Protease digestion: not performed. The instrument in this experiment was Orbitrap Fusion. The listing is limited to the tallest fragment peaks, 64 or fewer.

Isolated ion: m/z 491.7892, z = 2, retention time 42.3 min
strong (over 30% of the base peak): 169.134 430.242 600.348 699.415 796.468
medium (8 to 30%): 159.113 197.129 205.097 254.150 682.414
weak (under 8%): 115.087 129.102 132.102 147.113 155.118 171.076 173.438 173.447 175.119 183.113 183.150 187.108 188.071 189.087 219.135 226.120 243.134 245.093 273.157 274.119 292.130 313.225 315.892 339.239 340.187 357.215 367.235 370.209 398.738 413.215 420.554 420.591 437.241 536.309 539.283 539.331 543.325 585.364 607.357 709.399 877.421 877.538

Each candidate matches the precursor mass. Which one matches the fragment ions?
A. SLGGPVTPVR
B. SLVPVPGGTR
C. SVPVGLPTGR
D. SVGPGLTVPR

Choice C (SVPVGLPTGR).

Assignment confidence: confident
Peak identities: a2 (159.113), VP-CO internal (169.134), y1 (175.119), b2 (187.108), VP internal (197.129), PVG internal (254.150), PVGL internal (367.235), y8^2 (398.738), y4-NH3 (413.215), y4 (430.242), y5 (543.325), y6 (600.348), y7 (699.415), y8 (796.468)